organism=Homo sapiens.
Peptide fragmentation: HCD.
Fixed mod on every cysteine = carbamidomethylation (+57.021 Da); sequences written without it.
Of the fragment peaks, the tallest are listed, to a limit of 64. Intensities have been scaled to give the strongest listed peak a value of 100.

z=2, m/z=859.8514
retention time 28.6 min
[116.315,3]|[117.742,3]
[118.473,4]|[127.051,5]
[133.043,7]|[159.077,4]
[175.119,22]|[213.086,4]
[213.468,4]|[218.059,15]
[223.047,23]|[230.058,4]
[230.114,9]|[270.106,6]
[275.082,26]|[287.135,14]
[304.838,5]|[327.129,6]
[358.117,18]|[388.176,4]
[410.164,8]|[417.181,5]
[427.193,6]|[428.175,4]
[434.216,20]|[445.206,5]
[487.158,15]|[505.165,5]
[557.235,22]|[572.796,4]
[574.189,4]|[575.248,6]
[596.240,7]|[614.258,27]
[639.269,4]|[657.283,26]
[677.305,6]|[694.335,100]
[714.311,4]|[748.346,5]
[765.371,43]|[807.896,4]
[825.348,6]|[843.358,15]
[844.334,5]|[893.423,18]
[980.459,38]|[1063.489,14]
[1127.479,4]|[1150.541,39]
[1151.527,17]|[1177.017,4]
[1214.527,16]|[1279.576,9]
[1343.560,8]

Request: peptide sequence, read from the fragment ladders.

The 2+ precursor at m/z 859.8514 corresponds to a neutral mass of 1717.688 Da.

y-ion ladder, read starting at the C-terminus, from H2O plus a proton (19.018):
y1 175.119: +156.101 = R
y3 434.216: +259.097 = possibly C(+57.02) + V, or M + Q (order not shown)
y5 694.335: +260.119 = possibly L/I + M(+15.99), or P + Y (order not shown)
y6 765.371: +71.036 = A
y7 893.423: +128.052 = Q
y8 980.459: +87.036 = S
y9 1127.479: +147.020 = M(+15.99)
y10 1214.527: +87.048 = S
y11 1343.560: +129.033 = E
From the final y ion to the whole peptide (MH+): 375.14 = a gap that this step does not resolve

From a start of one proton (1.007), the b ions read from the N-terminal end:
b2 218.059: +217.052 = possibly C(+57.02) + G (order not shown)
b3 275.082: +57.023 = G
b5 505.165: +230.083 = possibly E + T (order not shown)

Joining the ladders at b 275.082 and y 1343.560: 101.06 = T

Sequence with mass gaps: {217.052}GTESM[+15.9949]SQA{260.119}{259.097}R.

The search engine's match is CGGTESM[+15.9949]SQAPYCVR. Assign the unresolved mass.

- C[+57.0215]G: calculated 217.052, observed 217.052
- PY: calculated 260.116, observed 260.119
- C[+57.0215]V: calculated 259.099, observed 259.097
Peptide mass: 1717.686 Da (calculated).

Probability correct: 0.99
Peaks accounted for:
133.043: a1
159.077: int GT
175.119: y1
218.059: b2
275.082: b3
287.135: int SQA
358.117: b4-18
434.216: y3
487.158: b5-18
505.165: b5
574.189: b6-18
677.305: y5-17
694.335: y5
714.311: y12-17^2
748.346: y6-17
765.371: y6
893.423: y7
980.459: y8
1127.479: y9
1214.527: y10
1279.576: y11-64
1343.560: y11